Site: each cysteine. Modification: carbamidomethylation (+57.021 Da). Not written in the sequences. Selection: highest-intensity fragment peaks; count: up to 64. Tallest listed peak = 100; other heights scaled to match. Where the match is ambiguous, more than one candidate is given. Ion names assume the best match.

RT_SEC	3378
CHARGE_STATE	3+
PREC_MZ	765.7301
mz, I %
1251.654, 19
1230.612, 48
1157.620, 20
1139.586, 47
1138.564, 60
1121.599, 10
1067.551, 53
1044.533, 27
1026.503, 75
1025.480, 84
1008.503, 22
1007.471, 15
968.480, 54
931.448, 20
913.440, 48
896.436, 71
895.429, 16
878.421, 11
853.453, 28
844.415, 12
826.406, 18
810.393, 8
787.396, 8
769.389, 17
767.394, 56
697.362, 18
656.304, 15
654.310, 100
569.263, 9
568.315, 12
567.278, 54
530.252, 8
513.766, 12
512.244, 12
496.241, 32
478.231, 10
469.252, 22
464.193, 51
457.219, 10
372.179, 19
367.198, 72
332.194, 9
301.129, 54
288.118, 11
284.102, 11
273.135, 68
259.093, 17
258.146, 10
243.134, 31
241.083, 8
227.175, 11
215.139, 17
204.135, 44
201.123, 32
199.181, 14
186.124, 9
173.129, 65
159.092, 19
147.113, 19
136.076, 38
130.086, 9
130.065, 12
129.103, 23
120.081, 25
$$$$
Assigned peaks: y(1)-H2O 129.103; y(1)-NH3 130.086; imm(Y) 136.076; y(1) 147.113; a(2) 173.129; y(2)-H2O 186.124; internal LL-CO 199.181; b(2) 201.123; y(2) 204.135; internal LE-CO 215.139; internal LL 227.175; internal EE-H2O 241.083; internal LE 243.134; b(3) 258.146; internal EE 259.093; internal SAE 288.118; y(3) 367.198; internal LEE 372.179; y(4)-H2O 478.231; y(4) 496.241; b(7)-H2O 512.244; b(7) 530.252; y(5) 567.278; y(6) 654.310; b(9)-H2O 656.304; y(7) 767.394; b(10)-H2O 769.389; b(10) 787.396; b(11)-H2O 826.406; b(11) 844.415; y(8)-H2O 878.421; y(8) 896.436; b(12)-H2O 913.440; b(12) 931.448; y(9)-H2O 1007.471; y(9) 1025.480; b(13) 1044.533; y(10) 1138.564; b(14) 1157.620; y(11) 1251.654
Peptide matches:
1. SLGGGTGSGLGSLLLEELSAEYGK (confidence 99%)
Modifications: none; Molecular formula: C99H163N25O37; Share of listed intensity explained: 63%; Bonds covered: 17 of 23; Peptide ends: one end was not made by the enzyme; Residues the ladder does not order: S1-L2, G4-G7, S8-L10

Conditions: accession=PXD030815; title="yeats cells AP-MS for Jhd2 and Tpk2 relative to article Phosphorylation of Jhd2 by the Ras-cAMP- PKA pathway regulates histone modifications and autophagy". Source organism: Saccharomyces cerevisiae. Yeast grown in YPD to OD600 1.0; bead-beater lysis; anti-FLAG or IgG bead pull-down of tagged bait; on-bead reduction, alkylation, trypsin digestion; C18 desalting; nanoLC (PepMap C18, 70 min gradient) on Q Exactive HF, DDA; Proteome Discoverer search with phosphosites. Proteolysis: trypsin. The instrument was Q Exactive HF, and the fragmentation method was HCD.